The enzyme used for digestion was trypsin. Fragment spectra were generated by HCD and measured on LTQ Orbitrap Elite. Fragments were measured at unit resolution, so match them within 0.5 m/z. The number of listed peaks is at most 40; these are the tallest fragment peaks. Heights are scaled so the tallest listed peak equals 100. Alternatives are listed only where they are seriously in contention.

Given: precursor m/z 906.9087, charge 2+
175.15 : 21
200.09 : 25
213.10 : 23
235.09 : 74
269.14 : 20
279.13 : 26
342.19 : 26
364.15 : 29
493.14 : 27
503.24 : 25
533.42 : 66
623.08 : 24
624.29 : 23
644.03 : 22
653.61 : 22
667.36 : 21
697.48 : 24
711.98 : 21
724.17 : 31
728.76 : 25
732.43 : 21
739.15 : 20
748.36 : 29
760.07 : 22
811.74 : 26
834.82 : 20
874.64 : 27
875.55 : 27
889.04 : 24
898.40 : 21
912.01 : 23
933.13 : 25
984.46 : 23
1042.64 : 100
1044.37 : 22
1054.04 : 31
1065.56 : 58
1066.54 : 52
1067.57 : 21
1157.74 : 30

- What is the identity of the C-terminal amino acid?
  Lysine, symbol K.

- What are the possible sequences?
  SM(ox)EEYDPANNIWVTK
P(correct): 99%

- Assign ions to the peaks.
  b2: 235.09
b3: 364.15
b4: 493.14
y4: 533.42
y7: 874.64
y9: 1042.64
y10: 1157.74